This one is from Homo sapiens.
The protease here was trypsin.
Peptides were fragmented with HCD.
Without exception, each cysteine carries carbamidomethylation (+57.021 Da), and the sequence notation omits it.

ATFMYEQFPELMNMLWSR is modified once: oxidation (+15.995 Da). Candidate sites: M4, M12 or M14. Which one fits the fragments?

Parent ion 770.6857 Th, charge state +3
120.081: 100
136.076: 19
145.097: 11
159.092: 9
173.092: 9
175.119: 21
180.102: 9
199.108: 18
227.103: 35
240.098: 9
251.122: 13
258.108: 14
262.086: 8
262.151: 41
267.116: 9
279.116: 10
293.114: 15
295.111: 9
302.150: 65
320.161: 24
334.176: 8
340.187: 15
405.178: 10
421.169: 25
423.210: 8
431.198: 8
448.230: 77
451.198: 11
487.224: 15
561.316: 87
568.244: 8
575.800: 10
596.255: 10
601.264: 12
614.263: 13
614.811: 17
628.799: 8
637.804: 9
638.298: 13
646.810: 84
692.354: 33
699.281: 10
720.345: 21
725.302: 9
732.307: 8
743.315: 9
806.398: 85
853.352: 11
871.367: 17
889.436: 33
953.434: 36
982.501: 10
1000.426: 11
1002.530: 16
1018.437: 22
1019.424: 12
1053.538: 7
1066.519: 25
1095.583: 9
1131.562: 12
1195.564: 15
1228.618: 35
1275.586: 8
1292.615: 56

Localized to M12: ATFMYEQFPELM[+15.9949]NMLWSR. Putting the modification on M12 matches y5 at 692.354 and y6 at 806.398; putting it on M14 does not. Fits M12, not M4: y10 2+ at 646.810, y7 at 953.434 and y10 at 1292.615.

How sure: very strong
Annotated peaks: immonium F 120.08; y4 561.32; y6 806.40; y10 2+ 646.81; y3 448.23; b3-H2O 302.15; y10 1292.62; y2 262.15; y7 953.43; internal PE 227.10; y10-CH4SO 1228.62; y7-CH4SO 889.44; y5 692.35; internal YEQ 421.17; y8 1066.52; b3 320.16; b8 1018.44; y11 2+ 720.35; y1 175.12; immonium Y 136.08; internal PE-CO 199.11; y10-CH4SO 2+ 614.81; b7 871.37; internal PEL 340.19; internal YE 293.11; internal PELM[+15.9949] 487.22; y9 1195.56; internal EQ 258.11; y10-NH3 2+ 638.30; internal FM-CO 251.12; b5 614.26; y9-CH4SO 1131.56; internal PELM[+15.9949]N 601.26; b4 451.20; b7-H2O 853.35; a2 145.10; b8-H2O 1000.43; internal FM 279.12; b5-H2O 596.26; internal EQF 405.18; y10-H2O 2+ 637.80; b6 743.32; internal MY-CO 267.12; internal MY 295.11; b2 173.09; immonium W 159.09; b6-H2O 725.30; internal EQ-H2O 240.10; y10-NH3 1275.59; a4 423.21; internal PELM[+15.9949]NM 732.31; internal M[+15.9949]N 262.09; internal YEQF 568.24